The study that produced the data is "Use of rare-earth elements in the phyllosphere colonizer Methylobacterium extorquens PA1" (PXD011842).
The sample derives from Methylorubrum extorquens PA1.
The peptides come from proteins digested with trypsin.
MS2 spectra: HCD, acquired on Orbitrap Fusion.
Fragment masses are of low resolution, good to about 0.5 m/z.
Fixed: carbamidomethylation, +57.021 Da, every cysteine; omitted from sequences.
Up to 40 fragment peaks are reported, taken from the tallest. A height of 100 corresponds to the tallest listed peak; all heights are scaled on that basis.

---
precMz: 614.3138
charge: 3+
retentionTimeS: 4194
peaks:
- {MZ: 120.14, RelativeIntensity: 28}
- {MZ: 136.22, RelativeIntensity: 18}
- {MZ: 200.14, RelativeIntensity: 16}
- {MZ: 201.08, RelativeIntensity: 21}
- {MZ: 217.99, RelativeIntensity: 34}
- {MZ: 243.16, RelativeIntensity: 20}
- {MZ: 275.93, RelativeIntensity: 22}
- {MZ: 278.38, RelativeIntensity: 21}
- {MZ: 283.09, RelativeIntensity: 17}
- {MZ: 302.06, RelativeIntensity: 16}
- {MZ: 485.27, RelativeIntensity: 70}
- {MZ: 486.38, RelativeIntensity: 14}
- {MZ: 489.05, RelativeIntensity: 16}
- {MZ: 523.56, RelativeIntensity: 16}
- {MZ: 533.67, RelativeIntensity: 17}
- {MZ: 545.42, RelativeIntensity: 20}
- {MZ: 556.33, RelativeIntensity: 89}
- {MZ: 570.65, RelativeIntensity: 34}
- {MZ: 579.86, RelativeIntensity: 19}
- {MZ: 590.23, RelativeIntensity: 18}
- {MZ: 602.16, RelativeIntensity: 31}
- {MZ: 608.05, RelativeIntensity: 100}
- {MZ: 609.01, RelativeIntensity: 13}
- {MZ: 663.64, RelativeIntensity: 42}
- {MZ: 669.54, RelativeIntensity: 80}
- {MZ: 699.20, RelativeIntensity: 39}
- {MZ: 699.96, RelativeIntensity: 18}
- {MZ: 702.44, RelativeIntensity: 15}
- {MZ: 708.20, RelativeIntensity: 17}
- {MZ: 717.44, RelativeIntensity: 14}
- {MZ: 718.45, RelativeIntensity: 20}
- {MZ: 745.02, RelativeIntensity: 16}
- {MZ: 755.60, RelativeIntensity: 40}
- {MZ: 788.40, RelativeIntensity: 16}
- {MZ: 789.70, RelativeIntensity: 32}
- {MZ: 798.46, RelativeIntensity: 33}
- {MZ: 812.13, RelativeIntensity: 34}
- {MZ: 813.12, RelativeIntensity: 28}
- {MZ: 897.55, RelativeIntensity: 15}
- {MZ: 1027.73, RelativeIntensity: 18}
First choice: VADDATEIEVEIAPNVR
Confidence in the match: probable, 90%
Close rivals: none in contention
Mods: none | Precursor error: -1.0 ppm | Intensity explained: 34% | Bonds covered: 6 of 16 | Species: Methylorubrum extorquens | Neutral mass: 1839.920 Da | Stretches of unproven order: V1-E7, I8-E9, P14-R17
Marked peaks: y4²⁺ at 243.16 | y4 at 485.27 | y4 13C at 486.38 | y5 at 556.33 | y10²⁺ at 570.65 | y6 at 669.54 | b7 at 702.44 | b14-H2O²⁺ at 718.45 | y7 at 798.46 | y8 at 897.55